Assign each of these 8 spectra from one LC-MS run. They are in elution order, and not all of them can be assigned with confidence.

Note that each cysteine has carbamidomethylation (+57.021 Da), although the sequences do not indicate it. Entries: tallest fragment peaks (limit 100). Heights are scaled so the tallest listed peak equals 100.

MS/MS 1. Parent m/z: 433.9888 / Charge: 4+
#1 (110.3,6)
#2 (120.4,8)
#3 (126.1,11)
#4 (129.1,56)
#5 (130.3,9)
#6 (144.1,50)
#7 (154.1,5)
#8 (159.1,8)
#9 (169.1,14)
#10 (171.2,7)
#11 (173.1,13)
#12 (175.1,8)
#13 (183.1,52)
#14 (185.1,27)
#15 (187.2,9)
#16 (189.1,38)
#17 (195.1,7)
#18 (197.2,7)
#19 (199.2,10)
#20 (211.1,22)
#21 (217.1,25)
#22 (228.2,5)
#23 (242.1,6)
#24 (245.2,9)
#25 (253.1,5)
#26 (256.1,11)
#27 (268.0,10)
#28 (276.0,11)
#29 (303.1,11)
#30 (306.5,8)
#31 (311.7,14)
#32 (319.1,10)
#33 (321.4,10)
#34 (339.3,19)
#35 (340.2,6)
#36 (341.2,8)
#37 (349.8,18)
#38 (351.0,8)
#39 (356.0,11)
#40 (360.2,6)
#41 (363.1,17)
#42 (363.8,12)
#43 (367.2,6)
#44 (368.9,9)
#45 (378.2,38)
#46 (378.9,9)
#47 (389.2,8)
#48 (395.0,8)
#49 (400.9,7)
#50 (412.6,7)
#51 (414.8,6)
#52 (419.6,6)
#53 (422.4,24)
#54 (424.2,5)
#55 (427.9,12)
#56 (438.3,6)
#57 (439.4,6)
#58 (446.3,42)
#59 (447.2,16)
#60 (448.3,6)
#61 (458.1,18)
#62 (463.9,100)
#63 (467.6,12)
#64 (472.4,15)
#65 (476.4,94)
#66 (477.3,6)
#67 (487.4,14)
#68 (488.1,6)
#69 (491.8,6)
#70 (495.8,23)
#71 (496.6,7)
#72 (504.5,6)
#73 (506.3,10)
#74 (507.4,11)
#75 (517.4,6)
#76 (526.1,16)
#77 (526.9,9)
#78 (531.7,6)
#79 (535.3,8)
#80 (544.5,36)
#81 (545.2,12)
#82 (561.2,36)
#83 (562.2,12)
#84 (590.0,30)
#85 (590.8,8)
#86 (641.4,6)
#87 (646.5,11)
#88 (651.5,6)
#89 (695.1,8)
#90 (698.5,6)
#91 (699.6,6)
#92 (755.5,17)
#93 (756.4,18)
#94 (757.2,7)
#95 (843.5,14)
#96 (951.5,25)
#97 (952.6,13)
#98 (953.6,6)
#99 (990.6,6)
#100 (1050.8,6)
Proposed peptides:
- DTGAPIKVPVGHN(+0.98)TLGR (prob. 98%)
Annotation: 173.1 y3++ or b4++; 175.1 y1+; 189.1 a2+; 217.1 b2+; 256.1 b3-H2O+; 349.8 y6++; 378.2 y7++; 424.2 b5-H2O+; 427.9 y8++; 446.3 y4+; 447.2 y4+ isotope; 463.9 y13+++ or b14+++; 476.4 y9++; 526.1 y10++; 561.2 y5+; 562.2 y5+ isotope; 590.0 y11++; 646.5 y12++; 695.1 y13++ or b14++; 698.5 y6+; 755.5 y7+; 951.5 y9+; 952.6 y9+ isotope

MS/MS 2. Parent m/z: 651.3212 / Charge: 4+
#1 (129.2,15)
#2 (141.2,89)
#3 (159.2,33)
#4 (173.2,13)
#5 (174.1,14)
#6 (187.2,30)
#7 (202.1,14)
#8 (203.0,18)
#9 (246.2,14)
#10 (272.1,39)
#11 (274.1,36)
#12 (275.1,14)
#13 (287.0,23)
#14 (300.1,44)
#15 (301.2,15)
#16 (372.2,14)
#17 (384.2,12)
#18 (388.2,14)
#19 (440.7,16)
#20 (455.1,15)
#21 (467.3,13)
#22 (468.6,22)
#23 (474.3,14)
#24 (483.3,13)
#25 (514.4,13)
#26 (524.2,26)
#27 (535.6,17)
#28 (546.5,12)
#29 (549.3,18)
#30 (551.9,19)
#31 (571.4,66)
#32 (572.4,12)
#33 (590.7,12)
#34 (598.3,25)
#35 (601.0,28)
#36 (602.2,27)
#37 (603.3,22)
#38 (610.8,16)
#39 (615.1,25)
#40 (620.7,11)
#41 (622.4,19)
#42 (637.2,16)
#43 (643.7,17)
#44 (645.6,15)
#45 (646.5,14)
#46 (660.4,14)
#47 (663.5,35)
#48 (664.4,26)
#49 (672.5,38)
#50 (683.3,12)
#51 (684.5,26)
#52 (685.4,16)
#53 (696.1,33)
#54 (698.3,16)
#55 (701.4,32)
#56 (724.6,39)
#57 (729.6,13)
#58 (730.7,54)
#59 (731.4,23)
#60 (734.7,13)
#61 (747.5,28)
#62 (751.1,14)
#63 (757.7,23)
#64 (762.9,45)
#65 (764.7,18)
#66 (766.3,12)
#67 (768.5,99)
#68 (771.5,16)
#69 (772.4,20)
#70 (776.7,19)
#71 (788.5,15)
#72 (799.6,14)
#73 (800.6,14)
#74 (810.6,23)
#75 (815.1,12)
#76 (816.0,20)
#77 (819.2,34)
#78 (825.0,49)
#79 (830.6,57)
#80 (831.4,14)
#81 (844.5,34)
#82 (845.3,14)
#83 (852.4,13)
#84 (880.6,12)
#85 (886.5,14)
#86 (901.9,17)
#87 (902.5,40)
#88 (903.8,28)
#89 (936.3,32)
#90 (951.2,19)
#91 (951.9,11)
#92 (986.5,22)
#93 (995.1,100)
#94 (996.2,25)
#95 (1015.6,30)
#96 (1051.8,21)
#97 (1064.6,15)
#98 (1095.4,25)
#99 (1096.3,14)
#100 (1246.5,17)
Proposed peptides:
- IWNSLSVN(+0.98)GHSDQVQHDLPAEVR (prob. 98%)
Annotation: 159.2 imm W; 272.1 a2+; 274.1 y2+; 300.1 b2+; 474.3 y4+; 571.4 y5+; 572.4 y5+ isotope; 683.3 b6-H2O+; 684.5 y6+; 701.4 b6+; 730.7 y20+++; 747.5 y13++; 768.5 y21+++; 799.6 y7+; 816.0 y14++; 830.6 y22+++; 844.5 y15++; 901.9 y16++; 936.3 y8+; 995.1 y18++; 1051.8 y19++; 1064.6 y9+; 1095.4 y20++

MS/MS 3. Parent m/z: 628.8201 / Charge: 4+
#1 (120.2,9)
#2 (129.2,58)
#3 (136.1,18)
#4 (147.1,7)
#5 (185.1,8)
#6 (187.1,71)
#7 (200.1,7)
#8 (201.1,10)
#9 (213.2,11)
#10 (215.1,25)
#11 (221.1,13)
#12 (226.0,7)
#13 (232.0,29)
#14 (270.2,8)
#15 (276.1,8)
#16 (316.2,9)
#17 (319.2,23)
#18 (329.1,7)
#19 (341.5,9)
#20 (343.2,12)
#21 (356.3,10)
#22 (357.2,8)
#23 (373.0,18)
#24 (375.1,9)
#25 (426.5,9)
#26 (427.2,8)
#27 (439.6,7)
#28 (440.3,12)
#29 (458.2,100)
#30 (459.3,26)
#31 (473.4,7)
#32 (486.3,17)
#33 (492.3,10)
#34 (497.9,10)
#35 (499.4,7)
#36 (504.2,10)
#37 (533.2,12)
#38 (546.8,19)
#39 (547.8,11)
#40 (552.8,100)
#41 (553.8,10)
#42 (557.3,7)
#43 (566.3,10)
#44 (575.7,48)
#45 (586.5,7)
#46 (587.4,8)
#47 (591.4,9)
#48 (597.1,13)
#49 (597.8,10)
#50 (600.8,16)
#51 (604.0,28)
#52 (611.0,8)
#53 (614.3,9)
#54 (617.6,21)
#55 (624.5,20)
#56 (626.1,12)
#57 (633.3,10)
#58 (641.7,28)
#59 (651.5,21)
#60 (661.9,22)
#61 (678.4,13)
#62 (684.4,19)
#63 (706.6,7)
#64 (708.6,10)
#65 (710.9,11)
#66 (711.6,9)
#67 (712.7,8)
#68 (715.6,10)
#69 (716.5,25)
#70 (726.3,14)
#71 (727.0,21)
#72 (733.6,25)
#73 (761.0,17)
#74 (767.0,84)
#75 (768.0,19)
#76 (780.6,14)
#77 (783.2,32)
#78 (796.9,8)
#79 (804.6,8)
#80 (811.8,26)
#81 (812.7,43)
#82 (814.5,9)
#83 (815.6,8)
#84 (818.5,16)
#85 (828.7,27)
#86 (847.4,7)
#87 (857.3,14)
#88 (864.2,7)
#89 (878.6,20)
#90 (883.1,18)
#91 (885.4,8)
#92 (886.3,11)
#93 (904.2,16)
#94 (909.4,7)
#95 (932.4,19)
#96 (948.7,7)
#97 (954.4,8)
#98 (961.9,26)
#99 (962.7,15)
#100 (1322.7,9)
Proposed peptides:
- TLTFKN(+0.98)GGKLEESLDEYKPEGR (prob. 80%)
Annotation: 120.2 imm F; 136.1 imm Y; 187.1 a2+; 215.1 b2+; 232.0 y2+; 316.2 b3+; 343.2 y3-H2O+; 439.6 y7++; 458.2 y4+; 459.3 y4+ isotope; 591.4 b5+; 624.5 precursor-H2O++++; 651.5 b12-H2O++; 661.9 y11++; 726.3 y12++; 767.0 y20+++; 783.2 y13++; 804.6 y21+++; 878.6 y7+; 904.2 y16++; 948.7 b9+; 961.9 y17++; 1322.7 y11+

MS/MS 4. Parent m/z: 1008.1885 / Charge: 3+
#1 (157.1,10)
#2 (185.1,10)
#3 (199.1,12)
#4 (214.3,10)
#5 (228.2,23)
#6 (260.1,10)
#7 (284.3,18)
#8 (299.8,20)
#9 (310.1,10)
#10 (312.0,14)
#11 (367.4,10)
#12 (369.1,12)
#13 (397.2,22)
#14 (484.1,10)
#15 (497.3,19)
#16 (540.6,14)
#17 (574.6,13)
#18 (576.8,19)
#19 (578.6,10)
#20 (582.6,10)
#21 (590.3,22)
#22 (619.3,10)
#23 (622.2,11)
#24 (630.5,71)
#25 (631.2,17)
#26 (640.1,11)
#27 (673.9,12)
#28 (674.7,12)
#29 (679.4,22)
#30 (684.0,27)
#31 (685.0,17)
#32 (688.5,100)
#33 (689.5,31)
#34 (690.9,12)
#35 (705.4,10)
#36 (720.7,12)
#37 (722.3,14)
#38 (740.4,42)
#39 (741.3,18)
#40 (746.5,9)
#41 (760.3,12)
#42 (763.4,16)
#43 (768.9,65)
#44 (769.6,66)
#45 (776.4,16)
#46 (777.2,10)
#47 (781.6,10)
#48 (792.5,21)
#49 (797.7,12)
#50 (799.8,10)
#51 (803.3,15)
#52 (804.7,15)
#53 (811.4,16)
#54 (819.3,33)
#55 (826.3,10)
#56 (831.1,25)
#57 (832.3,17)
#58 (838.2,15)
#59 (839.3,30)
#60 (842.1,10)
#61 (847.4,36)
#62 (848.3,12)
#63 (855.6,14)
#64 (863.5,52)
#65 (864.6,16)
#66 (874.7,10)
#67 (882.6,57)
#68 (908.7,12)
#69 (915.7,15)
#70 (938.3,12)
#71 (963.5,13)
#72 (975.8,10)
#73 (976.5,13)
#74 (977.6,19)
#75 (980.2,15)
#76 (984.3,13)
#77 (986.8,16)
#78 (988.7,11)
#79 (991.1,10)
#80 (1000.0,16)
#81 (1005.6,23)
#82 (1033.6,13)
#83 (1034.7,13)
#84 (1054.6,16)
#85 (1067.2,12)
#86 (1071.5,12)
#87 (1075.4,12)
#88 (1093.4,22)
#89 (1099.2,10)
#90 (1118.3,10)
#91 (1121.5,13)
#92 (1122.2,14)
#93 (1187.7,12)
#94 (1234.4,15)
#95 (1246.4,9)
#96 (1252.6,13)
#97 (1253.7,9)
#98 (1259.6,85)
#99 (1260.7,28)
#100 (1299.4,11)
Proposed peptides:
- RAAFELPPN(+0.98)GVVNLGVGAPEGISSVANEEK (prob. 85%)
Annotation: 228.2 b2+; 590.3 y5+; 630.5 y12++; 684.0 b13++; 688.5 b6+; 689.5 y6+; 740.4 b14++; 768.9 b15++; 776.4 y7+; 777.2 y7+ isotope; 847.4 b17++; 863.5 y8+; 882.6 b8+ or b18++; 976.5 y9+; 1033.6 y10+; 1054.6 b10+; 1252.6 b26++ or b12+; 1259.6 y12+; 1260.7 y12+ isotope

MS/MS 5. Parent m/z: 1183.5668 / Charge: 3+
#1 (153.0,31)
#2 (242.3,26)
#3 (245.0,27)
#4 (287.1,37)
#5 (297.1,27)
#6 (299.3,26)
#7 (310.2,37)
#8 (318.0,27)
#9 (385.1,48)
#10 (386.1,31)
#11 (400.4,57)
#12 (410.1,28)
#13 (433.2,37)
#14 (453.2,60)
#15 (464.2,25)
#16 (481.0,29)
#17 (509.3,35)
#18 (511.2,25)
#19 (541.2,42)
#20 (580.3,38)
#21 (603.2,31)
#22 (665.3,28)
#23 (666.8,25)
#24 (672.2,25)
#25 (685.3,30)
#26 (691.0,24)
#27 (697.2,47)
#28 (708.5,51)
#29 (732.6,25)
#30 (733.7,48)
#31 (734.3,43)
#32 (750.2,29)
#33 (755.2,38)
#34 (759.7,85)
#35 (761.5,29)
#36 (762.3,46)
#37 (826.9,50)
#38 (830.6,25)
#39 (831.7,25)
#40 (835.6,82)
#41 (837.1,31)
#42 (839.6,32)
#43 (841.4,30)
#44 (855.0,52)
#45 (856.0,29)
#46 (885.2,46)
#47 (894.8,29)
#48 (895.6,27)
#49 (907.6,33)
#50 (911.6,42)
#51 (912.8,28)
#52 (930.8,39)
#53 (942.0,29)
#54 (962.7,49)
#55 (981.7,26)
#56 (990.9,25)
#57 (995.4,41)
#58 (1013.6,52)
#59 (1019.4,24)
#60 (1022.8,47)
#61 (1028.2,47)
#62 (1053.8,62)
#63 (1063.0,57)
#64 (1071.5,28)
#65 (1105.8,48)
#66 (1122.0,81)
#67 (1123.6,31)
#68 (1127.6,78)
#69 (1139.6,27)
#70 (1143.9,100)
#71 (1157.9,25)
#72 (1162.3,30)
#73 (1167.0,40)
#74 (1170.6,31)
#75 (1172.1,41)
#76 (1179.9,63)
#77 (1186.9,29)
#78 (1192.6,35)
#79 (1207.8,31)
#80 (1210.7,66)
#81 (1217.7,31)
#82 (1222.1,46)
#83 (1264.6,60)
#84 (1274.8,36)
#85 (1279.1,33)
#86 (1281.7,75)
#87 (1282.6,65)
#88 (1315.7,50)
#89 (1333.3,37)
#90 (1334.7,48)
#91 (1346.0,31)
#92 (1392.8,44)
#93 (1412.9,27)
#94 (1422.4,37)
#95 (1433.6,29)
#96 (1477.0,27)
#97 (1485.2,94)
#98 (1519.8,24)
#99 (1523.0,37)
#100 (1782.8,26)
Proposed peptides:
- AM(+15.99)DFVQGQQTSGASSISQ(+0.98)WAAVAALDGTQEHLAR (prob. 45%)
- AM(+15.99)DFVQGQQTSGASSISQWAAVAALDGTQEHLAR picked at isotope +1 (prob. 25%)
- AM(+15.99)DFVQGQ(+0.98)QTSGASSISQWAAVAALDGTQEHLAR (prob. 5%)
Annotation (best match): 481.0 b4+; 580.3 b5+; 691.0 y13++; 708.5 b6+; 911.6 y8+; 990.9 y29+++; 1019.4 y19++; 1063.0 y20++; 1139.6 y10+; 1210.7 y11+; 1264.6 y25++; 1281.7 y12+; 1282.6 y12+ isotope; 1392.8 y27++; 1485.2 y29++; 1523.0 y15+

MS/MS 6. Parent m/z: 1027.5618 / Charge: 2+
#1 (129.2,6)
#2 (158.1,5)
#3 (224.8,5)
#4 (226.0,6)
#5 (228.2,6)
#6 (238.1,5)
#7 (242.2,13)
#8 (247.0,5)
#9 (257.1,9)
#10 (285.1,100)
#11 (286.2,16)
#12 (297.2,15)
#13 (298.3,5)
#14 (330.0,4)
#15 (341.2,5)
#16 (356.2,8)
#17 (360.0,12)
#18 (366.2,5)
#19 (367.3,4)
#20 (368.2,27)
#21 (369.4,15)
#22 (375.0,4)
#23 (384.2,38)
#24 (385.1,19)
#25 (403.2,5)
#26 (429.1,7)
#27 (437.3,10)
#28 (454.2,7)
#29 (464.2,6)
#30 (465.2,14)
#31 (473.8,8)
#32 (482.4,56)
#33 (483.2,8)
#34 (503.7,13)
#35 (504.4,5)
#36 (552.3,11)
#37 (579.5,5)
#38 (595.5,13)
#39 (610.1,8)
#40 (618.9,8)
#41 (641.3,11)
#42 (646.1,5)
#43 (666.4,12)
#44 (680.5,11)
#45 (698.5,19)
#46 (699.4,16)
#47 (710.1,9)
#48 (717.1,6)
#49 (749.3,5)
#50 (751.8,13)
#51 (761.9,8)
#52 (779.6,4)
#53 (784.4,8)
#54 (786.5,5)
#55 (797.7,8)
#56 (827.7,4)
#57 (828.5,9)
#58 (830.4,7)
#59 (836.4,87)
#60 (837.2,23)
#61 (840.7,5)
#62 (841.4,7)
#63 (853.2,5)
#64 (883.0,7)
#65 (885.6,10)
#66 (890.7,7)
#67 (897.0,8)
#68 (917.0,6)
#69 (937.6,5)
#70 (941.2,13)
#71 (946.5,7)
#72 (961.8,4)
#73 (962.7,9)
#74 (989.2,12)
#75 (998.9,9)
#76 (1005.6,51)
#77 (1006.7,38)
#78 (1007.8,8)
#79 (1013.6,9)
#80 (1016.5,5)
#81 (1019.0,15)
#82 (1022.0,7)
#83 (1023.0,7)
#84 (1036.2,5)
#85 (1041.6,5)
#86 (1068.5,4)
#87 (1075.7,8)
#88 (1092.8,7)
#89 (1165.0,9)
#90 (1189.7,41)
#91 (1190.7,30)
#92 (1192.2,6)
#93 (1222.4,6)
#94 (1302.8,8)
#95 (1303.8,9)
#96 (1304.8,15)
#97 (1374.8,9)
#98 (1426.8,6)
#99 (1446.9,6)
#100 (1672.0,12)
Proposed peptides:
- (+43.01)-LQVPAGAANPSPPIGPALGQR (prob. 85%)
Annotation: 129.2 a1+; 158.1 y1-NH3+; 257.1 a2+; 285.1 b2+; 356.2 a3+; 366.2 b3-H2O+; 384.2 b3+; 464.2 b4-NH3+; 552.3 b5+; 595.5 y12++; 641.3 y6+; 680.5 b7+ or y7-H2O+; 698.5 y7+; 836.4 y18++; 885.6 y19++; 962.7 b10+; 1005.6 y10+; 1006.7 y10+ isotope; 1075.7 y11-NH3+; 1092.8 y11+; 1189.7 y12+; 1190.7 y12+ isotope; 1303.8 y13+; 1374.8 y14+

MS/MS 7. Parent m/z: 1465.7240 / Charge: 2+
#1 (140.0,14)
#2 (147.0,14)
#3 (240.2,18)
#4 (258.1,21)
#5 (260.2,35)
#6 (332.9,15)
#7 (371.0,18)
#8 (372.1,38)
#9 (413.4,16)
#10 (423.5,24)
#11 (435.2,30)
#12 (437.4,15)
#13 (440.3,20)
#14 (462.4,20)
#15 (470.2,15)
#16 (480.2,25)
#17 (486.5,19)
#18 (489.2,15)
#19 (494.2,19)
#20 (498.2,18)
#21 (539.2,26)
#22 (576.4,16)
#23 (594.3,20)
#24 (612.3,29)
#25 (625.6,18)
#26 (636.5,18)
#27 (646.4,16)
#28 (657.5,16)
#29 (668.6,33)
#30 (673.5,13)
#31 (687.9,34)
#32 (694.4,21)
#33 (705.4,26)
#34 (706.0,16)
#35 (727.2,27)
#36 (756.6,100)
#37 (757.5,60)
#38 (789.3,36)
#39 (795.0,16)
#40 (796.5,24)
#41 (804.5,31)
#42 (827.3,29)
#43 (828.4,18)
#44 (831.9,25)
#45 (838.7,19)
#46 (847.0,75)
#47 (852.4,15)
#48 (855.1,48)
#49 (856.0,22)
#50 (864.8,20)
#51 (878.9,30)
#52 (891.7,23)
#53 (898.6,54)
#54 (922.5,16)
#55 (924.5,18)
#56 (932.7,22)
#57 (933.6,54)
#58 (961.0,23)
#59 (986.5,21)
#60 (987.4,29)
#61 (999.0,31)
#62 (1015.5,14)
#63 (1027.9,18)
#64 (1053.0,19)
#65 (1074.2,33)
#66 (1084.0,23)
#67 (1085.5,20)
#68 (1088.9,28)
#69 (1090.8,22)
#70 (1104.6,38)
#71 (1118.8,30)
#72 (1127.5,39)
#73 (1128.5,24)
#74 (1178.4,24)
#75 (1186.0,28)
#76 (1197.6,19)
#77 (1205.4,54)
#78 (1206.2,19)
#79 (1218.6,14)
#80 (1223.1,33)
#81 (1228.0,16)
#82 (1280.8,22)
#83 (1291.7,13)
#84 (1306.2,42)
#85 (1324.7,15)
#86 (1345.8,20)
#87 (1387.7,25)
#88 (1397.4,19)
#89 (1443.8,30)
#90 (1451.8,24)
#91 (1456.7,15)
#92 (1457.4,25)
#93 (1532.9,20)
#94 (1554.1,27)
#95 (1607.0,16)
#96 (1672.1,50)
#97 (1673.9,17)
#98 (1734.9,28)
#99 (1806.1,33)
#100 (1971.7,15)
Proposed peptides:
- (+27.99)-TQLDGNVAALNAETGETVWKVENSDIK (prob. 90%)
Annotation: 147.0 y1+; 240.2 b2-H2O+; 258.1 b2+; 260.2 y2+; 462.4 y4+; 486.5 b4+; 576.4 y5+; 657.5 b6+; 705.4 y6+; 756.6 b7+; 757.5 b7+ isotope; 804.5 y7+; 827.3 b8+; 828.4 b8+ isotope; 898.6 b9+; 932.7 y8+; 1118.8 y9+; 1280.8 y24++; 1456.7 precursor-H2O++; 1734.9 y15+; 1806.1 y16+

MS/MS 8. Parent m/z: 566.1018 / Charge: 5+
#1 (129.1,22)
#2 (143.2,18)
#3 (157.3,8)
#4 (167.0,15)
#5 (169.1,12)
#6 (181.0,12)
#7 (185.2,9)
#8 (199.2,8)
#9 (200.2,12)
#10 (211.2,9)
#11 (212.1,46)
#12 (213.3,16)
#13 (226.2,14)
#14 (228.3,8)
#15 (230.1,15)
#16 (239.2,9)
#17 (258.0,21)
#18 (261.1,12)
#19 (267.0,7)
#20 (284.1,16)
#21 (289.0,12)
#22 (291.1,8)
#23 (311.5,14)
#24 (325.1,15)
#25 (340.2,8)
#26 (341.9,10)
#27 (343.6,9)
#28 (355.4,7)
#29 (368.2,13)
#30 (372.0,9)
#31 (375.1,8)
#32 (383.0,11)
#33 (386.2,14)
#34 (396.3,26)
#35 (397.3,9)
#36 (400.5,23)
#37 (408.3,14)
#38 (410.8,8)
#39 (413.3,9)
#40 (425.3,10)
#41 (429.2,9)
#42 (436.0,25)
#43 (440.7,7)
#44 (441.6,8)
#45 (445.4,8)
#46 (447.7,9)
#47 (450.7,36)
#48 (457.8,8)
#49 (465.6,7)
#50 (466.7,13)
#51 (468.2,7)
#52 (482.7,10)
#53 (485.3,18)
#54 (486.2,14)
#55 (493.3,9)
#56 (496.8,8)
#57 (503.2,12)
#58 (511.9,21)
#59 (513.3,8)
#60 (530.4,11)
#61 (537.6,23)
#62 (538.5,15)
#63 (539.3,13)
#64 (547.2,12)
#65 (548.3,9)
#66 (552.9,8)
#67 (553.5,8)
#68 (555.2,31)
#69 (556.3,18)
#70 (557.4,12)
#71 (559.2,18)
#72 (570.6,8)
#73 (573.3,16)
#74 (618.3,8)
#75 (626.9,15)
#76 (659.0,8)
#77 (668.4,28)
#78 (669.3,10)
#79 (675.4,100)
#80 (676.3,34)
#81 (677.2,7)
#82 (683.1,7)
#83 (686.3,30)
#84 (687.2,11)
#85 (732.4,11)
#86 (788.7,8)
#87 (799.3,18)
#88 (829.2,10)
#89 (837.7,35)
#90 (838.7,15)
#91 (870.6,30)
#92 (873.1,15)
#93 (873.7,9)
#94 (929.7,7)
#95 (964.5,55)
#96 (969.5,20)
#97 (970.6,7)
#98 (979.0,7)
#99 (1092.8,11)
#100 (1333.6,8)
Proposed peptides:
- (+43.01)-HGFTSLLAVIAPNLPCKPNTLMFNK (prob. 85%)
Annotation: 181.0 b1+; 261.1 y2+; 400.5 b7++; 408.3 y3+; 436.0 b8++; 468.2 b4-H2O+; 485.3 b9++; 539.3 y4+; 555.2 b5-H2O+; 573.3 b5+; 626.9 y10++; 668.4 b6-H2O+; 669.3 b6-H2O+ isotope; 675.4 y11++; 683.1 b13++; 686.3 b6+; 687.2 b6+ isotope; 837.7 y14++; 870.6 b8+; 873.1 y15++; 929.7 y16++; 964.5 y8+; 969.5 b9+; 970.6 b9+ isotope; 979.0 y17++; 1092.8 y9+

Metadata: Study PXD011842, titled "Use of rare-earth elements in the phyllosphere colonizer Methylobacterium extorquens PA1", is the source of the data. The sample was taken from Methylorubrum extorquens PA1. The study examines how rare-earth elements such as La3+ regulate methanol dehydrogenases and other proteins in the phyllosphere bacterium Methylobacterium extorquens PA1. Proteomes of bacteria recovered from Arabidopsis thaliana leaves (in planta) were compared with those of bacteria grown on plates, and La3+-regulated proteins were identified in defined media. Sample details: strain: PA1; material: bacterial cells. Peptides were generated by digestion with trypsin. Instrument = Orbitrap Fusion; fragmentation = HCD. Fragment masses are of low resolution, good to about 0.5 m/z.